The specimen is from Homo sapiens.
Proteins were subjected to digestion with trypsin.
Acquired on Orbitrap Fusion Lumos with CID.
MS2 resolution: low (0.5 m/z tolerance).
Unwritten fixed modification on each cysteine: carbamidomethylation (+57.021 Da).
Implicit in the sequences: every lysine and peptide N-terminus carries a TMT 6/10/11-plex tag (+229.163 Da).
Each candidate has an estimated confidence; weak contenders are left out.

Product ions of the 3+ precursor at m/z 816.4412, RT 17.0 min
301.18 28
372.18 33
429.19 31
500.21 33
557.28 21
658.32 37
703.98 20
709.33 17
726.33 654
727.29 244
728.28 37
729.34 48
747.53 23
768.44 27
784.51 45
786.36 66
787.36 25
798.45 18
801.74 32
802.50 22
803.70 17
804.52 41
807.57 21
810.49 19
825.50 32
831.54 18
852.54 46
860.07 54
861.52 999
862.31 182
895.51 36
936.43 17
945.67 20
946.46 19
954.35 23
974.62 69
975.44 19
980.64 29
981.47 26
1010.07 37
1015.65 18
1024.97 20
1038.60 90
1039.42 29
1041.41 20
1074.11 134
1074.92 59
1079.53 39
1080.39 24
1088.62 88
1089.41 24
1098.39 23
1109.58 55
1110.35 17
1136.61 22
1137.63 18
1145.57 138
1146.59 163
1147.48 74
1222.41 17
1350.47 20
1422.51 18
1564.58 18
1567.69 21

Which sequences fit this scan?
AAGAGTAGPASGPGVVRDPAASQPR
Reliability: confident
Not ruled out: none

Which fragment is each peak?
m/z 726.33: y_7
m/z 703.98: y_14 2+
m/z 747.53: y_15 2+
m/z 860.07: y_18 2+
m/z 895.51: y_19 2+
m/z 974.62: y_21 2+
m/z 1010.07: y_22 2+
m/z 1038.60: y_23 2+
m/z 1074.11: y_24 2+
m/z 301.18: b_1
m/z 372.18: b_2
m/z 429.19: b_3
m/z 500.21: b_4
m/z 557.28: b_5
m/z 658.32: b_6
m/z 729.34: b_7
m/z 786.36: b_8
m/z 954.35: b_10
m/z 1098.39: b_12
m/z 861.52: b_18 2+
m/z 1088.62: b_23 2+
m/z 768.44: b_8-H2O
m/z 852.54: b_18-H2O 2+
m/z 727.29: y_7 13C
m/z 787.36: b_8 13C

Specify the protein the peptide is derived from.
Telomeric repeat-binding factor 2 (TERF2, Q15554), residues 2 to 26.

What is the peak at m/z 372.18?
At m/z 372.18: b_2, corresponding to the first 2 residues (AA), charge 1+.

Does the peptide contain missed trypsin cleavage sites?
1, after R17.